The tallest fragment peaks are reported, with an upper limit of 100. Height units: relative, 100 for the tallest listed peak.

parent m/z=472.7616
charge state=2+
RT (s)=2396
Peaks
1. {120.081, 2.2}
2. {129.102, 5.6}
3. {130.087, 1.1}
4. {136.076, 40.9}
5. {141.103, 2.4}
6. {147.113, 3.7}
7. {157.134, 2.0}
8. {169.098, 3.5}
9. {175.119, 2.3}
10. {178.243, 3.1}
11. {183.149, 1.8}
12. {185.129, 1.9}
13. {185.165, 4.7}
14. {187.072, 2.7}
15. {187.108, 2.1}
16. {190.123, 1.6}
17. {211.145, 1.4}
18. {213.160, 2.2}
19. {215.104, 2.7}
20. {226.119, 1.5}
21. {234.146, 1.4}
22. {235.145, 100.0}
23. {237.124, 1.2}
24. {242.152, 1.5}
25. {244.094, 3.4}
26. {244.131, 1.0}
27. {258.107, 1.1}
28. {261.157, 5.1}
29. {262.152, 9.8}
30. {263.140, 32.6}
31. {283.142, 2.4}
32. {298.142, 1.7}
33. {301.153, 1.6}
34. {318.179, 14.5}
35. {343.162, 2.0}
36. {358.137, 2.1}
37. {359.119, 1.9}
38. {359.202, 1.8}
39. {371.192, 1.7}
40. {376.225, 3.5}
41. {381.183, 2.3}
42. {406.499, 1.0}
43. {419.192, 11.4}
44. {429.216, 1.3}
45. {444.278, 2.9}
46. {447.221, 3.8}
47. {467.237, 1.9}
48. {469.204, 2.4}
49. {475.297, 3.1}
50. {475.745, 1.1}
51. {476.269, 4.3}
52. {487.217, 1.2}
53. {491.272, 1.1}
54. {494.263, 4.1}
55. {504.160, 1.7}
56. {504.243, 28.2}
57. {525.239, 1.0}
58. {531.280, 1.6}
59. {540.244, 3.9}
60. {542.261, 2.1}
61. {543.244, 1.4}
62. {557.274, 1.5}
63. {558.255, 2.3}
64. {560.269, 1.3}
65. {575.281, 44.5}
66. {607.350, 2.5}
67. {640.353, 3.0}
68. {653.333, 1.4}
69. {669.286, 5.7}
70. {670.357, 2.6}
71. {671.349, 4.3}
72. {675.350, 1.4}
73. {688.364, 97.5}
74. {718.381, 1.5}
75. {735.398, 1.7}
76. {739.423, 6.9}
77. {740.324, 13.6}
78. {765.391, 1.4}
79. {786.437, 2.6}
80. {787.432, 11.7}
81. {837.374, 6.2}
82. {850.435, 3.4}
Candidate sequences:
* KQIENANK (80%)
Measured neutral mass: 943.509 Da
Assigned peaks: 129.102 is y1-H2O | 130.087 is y1-NH3 | 147.113 is y1 | 244.131 is y2-NH3 | 261.157 is y2 | 371.192 is QIE internal | 429.216 is y4-NH3 | 557.274 is y5-H2O | 558.255 is y5-NH3 | 575.281 is y5 | 670.357 is y6-H2O | 671.349 is y6-NH3 | 688.364 is y6

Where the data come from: The sample comes from Caenorhabditis elegans. Sample conditions: material: whole body; genotype: wild type; treatment: Escherichia coli OP50 (control); time: 12 h post L4 (young adult); medium: peptone-free medium plates. Protein cleavage by trypsin. Acquisition details: instrument Orbitrap Fusion Lumos, fragmentation HCD.